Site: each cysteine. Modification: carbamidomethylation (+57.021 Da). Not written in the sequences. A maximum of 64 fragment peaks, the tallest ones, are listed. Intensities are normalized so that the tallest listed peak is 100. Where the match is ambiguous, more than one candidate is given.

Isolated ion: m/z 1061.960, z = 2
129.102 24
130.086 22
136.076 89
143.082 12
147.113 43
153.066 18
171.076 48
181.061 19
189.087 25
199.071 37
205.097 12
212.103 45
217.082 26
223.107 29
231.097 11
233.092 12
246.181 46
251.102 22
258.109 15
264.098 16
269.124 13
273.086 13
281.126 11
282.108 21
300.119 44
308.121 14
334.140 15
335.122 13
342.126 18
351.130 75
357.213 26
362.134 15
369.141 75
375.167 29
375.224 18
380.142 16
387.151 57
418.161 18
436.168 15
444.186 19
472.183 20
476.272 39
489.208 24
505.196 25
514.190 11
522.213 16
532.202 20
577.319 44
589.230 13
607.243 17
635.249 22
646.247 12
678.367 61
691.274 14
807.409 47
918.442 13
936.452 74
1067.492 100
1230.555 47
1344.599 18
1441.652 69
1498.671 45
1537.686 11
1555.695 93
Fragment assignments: {"147.113": "y1 +K", "246.181": "y2 +V", "375.224": "y3 +E", "476.272": "y4 +T", "577.319": "y5 +T", "678.367": "y6 +T", "807.409": "y7 +E", "936.452": "y8 +E", "1067.492": "y9 +M", "1230.555": "y10 +Y", "1344.599": "y11 +N", "1441.652": "y12 +P", "1498.671": "y13 +G", "1555.695": "y14 +G", "217.082": "b2 +ES", "129.102": "y1-H2O", "130.086": "y1-NH3", "357.213": "y3-H2O", "918.442": "y8-H2O", "1537.686": "y14-H2O", "199.071": "b2-H2O", "300.119": "b3-H2O", "387.151": "b4-H2O", "189.087": "a2", "212.103": "int. PN", "223.107": "int. SY-CO", "231.097": "int. ET", "233.092": "int. SY-H2O", "251.102": "int. SY", "269.124": "int. GPN", "308.121": "int. SYG", "375.167": "int. PNY", "635.249": "int. PNYME", "136.076": "imm(Y)"}
Candidate sequences: {"ESTSYGGPNYMEETTTEVK": 0.99}
Formula: C89H135N21O37S
Monoisotopic mass: 2121.9048 Da
Intensity explained: 67%
Backbone bonds with an ion: 15 of 18
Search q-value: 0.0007
Order not fixed by the main ion series: E1-S2, T3-Y5

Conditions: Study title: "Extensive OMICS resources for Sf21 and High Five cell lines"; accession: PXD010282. Species listed for the study: Spodoptera frugiperda and Trichoplusia ni. The sample: strain: Sf21; material: cells; extract: tryptic peptides, high pH reversed-phase prefractionated; method: MaxQuant Andromeda peak list, HCD FTMS. The digestion used trypsin. Multiply charged fragments may be listed at their singly charged m/z, since the data were charge-deconvoluted.